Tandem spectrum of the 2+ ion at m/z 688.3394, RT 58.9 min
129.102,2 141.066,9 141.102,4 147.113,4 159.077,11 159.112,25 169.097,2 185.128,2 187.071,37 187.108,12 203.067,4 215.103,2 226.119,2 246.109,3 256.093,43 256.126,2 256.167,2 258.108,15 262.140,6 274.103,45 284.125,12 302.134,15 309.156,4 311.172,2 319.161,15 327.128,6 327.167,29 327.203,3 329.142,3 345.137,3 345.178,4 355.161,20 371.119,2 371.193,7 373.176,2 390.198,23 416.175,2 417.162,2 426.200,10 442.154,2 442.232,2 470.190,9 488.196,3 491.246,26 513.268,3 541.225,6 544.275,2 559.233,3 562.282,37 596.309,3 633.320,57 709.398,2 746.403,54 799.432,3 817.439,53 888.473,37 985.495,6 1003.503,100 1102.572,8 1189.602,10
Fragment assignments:
y11+	1003.503
y7+	633.320
y8+	746.403
y9+	817.439
b3+	274.103
b3-H2O+	256.093
y6+	562.282
y10+	888.473
b2+	187.071
y5+	491.246
int(SV-CO)	159.112
y4+	390.198
b4-H2O+	355.161
y3-NH3+	302.134
int(DAA)	258.108
y3+	319.161
int(SV)	187.108
a2+	159.077
y13+	1189.602
b5-H2O+	470.190
y12+	1102.572
int(DAAL)	371.193
y2+	262.140
b6-H2O+	541.225
y11-H2O+	985.495
y1+	147.113
int(DS)	203.067
int(AALA)	327.203
y9-H2O+	799.432
int(TAGD)	345.137
b5+	488.196
b6+	559.233
a3+	246.109
int(AL)	185.128
y6-H2O+	544.275
y1-H2O+	129.102
int(SV-H2O)	169.097
int(VD)	215.103
int(AAL)	256.167
int(DSVD)	417.162
Call: ADSVDAALAATAGDK
How sure: high, 99%
Also possible: n/a
PTMs: none
Chemical formula: C56H94N16O24
Theoretical neutral mass: 1374.6627 Da
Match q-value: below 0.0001

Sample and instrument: The sample is from Microbacterium sp. Recorded for this sample: strain: Viu2A. Digested with trypsin. MS/MS acquired on Q Exactive HF.